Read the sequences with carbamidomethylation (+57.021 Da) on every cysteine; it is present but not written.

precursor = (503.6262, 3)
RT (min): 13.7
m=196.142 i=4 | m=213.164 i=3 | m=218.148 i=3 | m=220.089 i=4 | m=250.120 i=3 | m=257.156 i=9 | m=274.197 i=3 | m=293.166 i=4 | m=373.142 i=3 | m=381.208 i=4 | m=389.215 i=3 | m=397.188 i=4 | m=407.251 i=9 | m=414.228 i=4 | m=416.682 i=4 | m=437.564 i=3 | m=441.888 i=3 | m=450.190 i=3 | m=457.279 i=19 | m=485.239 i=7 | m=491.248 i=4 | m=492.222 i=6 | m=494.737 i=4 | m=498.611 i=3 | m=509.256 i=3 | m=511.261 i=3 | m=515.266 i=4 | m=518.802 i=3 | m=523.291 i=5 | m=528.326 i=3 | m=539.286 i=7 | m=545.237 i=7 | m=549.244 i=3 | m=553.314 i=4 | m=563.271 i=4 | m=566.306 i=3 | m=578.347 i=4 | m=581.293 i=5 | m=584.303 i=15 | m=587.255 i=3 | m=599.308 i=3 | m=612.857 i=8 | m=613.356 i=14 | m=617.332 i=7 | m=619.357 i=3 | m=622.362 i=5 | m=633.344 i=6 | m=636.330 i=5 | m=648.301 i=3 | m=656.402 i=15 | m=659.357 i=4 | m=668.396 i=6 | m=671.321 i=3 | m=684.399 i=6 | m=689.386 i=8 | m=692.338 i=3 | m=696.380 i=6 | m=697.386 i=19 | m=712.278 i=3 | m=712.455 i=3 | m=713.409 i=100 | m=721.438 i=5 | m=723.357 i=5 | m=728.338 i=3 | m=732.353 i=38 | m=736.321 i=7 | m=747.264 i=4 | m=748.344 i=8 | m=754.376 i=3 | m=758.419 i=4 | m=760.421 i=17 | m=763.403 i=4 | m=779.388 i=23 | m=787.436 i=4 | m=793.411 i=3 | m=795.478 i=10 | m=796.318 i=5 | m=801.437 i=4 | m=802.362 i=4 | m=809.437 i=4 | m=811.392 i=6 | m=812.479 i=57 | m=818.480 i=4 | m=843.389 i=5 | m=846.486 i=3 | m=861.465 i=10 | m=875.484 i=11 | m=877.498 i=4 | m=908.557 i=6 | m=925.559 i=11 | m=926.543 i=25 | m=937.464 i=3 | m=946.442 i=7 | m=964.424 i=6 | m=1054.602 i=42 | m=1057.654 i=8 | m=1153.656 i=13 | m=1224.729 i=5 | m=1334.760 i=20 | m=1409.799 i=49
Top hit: VGQAVEIVGQAGRPK (firm, 99%)
Elemental formula: C65H113N21O20 | Intensity explained: 42% | Cleavages seen: 9 of 14 | Neutral mass: 1507.857 Da | Order not fixed by the main ion series: G2-Q3, G9-Q10, A11-R13, P14-K15
Interpreted peaks: 713.409 (y7+), 812.479 (y8+), 1409.799 (y14+), 1054.602 (y10+), 1334.760 (y13-H2O+), 697.386 (b7+), 584.303 (b6+), 1153.656 (y11+), 925.559 (y9+), 257.156 (a3+), 612.857 (y12++), 696.380 (y7-NH3+), 633.344 (b13++), 1224.729 (y12+), 528.326 (y5+), 518.802 (y10-H2O++)

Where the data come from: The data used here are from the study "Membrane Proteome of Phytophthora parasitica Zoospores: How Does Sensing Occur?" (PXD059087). The sample comes from Phytophthora nicotianae. Experimental condition: material: zoospore flagella membrane fraction; time: zoospore stage; medium: V8 liquid medium, then 2% water agar for 7 days, zoospores released in water; extract: membrane-enriched (Mem-PER), SDS-PAGE gel band in-gel tryptic digest. Proteins were proteolysed with trypsin. Instrument = timsTOF Pro.